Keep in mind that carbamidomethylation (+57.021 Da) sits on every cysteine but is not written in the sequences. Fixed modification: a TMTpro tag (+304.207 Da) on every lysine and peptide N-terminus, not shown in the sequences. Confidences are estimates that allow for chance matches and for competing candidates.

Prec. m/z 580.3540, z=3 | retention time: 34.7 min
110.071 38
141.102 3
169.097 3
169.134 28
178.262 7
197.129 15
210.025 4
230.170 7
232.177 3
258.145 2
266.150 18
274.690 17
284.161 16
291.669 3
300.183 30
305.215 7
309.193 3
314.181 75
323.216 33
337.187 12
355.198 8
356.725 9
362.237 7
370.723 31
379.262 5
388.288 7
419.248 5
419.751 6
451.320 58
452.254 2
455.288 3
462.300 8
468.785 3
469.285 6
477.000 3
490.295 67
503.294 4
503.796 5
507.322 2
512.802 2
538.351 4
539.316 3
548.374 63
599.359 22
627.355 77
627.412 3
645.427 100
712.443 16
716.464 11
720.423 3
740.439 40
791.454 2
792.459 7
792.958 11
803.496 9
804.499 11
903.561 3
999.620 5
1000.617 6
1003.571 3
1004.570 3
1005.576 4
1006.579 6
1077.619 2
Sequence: GQHLPVSAPPK
Est. probability: 99%
Mods: only the fixed ones
Calculated mass: 1738.0387 Da
Cleavages seen: 10 of 10
Source protein: Titin (Ttn, A2ASS6)
Position in protein: 34498-34508
Organism: Mus musculus
Measured neutral mass: 1738.040 Da
Order not shown by the fragments: none
Annotation: y1 451.320, y2 548.374, y2^2 274.690, y3 645.427, y3^2 323.216, y4 716.464, y5 803.496, y7 999.620, b1 362.237, b2 490.295, b3 627.355, b3^2 314.181, b4 740.439, b4^2 370.723, b5^2 419.248, b6^2 468.785, y3-18 627.412, b7-18 1005.576, b7-18^2 503.294, a2 462.300, a3 599.359, a4 712.443, internal AP-28 141.102, internal AP 169.097, internal PV-28 169.134, internal PV 197.129, internal VSA 258.145, internal APP 266.150, internal PVS 284.161, internal PVSA 355.198, internal PVSAP 452.254, imm(H) 110.071, cleaved tag 305.215, b7-18^2 iso1 503.796, y7 iso1 1000.617

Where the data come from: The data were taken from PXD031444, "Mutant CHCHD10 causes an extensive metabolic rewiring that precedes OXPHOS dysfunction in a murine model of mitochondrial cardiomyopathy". Sample source (organism): Mus musculus. Conditions of this sample: material: heart. The peptides come from proteins digested with trypsin. Peptides were fragmented with HCD and the spectra were recorded on Orbitrap Fusion Lumos.